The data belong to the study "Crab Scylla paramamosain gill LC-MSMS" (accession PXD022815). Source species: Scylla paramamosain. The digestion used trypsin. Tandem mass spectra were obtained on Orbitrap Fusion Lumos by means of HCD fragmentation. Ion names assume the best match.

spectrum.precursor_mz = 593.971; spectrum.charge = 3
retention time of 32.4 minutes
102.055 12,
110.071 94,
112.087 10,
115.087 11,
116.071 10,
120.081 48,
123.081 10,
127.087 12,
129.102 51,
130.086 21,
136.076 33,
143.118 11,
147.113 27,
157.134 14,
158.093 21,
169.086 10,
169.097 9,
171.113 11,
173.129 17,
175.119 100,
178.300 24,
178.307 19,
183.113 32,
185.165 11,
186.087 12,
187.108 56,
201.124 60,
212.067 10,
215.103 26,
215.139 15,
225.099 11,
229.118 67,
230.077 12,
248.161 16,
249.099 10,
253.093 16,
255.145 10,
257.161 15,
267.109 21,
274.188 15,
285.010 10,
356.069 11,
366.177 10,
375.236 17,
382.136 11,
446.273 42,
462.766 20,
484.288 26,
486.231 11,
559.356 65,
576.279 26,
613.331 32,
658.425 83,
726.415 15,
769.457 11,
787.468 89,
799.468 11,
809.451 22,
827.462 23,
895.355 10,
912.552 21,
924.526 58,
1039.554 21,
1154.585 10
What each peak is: 175.119 = y1 +R | 274.188 = y2 +V | 375.236 = y3 +T | 446.273 = y4 +A | 559.356 = y5 +L | 658.425 = y6 +V | 787.468 = y7 +E | 924.526 = y8 +H | 462.766 = y8(2+) | 1039.554 = y9 +D | 229.118 = b2 +ID | 158.093 = y1-NH3 | 257.161 = y2-NH3 | 769.457 = y7-H2O | 201.124 = a2 | 143.118 = VA-CO internal | 171.113 = VA internal | 186.087 = AN internal | 187.108 = DV-CO internal | 215.103 = DV internal | 225.099 = DH-CO internal | 230.077 = ND internal | 249.099 = HE-H2O internal | 253.093 = DH internal | 267.109 = HE internal | 366.177 = HEV internal | 382.136 = DHE internal | 102.055 = immonium E | 110.071 = immonium H | 112.087 = immonium R-NH3
Interpretation: IDVANNNDHEVLATVR
Certainty: 0.99
Modified residues: none | Formula: C74H122N24O27 | Calculated mass: 1778.8911 Da | Explained intensity: 61% | Source protein: Hemocyanin subunit 2 (A0A0U1ZZD3) | Species: Scylla paramamosain | Order not shown by the fragments: I1-D2, V3-N7
Looks chimeric with: RVLDELTLTK [z=2] - 147.113 = y1 | 248.161 = y2 | 484.288 = b4 | 613.331 = b5 | 726.415 = b6 | 827.462 = b7